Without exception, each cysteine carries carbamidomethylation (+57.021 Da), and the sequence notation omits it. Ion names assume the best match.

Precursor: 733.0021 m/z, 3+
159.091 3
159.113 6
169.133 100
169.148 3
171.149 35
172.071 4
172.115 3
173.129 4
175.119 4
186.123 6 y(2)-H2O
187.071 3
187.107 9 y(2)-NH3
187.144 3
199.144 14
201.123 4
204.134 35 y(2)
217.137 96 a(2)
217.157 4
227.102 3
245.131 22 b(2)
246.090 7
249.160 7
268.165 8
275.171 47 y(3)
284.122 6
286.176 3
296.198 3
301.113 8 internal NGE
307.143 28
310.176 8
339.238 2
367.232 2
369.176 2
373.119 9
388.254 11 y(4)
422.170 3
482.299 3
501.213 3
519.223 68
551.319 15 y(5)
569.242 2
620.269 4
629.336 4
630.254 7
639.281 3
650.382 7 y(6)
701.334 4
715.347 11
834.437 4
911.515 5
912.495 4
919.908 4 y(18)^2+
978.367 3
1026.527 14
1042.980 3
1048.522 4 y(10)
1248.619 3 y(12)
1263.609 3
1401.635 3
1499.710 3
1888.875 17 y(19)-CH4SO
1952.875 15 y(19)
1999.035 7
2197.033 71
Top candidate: IMNGEADAM(ox)SLDGGFVYIAGK and a sodium ion in place of a proton (+21.982 Da), position not fixed by the fragments 90%
Taxon: Homo sapiens | Observed mass: 2195.984 Da

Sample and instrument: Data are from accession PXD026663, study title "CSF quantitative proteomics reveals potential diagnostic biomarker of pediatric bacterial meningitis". The biological source of the sample is Homo sapiens. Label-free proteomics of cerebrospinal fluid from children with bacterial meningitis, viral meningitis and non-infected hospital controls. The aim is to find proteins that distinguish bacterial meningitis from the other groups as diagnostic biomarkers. Conditions of this sample: material: cerebrospinal fluid. The sample was digested using trypsin. Instrument for these spectra: Q Exactive. Charge deconvolution was applied to those fragments whose charge was readable.